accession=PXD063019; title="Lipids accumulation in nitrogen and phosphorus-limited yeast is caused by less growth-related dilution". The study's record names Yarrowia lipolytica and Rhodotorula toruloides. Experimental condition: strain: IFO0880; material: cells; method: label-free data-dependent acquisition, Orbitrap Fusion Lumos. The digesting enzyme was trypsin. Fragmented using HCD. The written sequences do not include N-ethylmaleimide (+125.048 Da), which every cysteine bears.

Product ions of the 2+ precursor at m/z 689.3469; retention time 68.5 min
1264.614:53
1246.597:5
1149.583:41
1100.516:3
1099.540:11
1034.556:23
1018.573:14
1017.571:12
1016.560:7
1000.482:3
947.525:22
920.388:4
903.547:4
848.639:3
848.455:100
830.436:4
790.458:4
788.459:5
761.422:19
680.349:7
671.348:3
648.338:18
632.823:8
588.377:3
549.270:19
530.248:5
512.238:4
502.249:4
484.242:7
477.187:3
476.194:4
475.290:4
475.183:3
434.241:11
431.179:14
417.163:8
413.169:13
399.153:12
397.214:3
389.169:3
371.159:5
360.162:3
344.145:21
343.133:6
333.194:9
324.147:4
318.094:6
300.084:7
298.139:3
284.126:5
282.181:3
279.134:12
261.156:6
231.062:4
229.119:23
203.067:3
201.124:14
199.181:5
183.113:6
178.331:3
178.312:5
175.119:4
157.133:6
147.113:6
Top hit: IDDSVSLVDTWK
Estimated probability: 99%
Mods: none
Error: -2.3 ppm
Intensity explained: 70%
Bond coverage: 11 of 11
Residues whose order the peaks leave open: none
Identified fragments:
y(1): 147.113
a(2): 201.124
internal DS: 203.067
b(2): 229.119
internal DD: 231.062
internal DDS-H2O: 300.084
internal DDS: 318.094
y(2): 333.194
b(3): 344.145
internal DSVS: 389.169
b(4)-H2O: 413.169
internal DDSV: 417.163
b(4): 431.179
y(3): 434.241
b(5)-H2O: 512.238
b(5): 530.248
y(4): 549.270
y(5): 648.338
parent-H2O^2: 680.349
y(6): 761.422
y(7)-H2O: 830.436
y(7): 848.455
y(8): 947.525
y(9): 1034.556
y(10): 1149.583
y(11)-H2O: 1246.597
y(11): 1264.614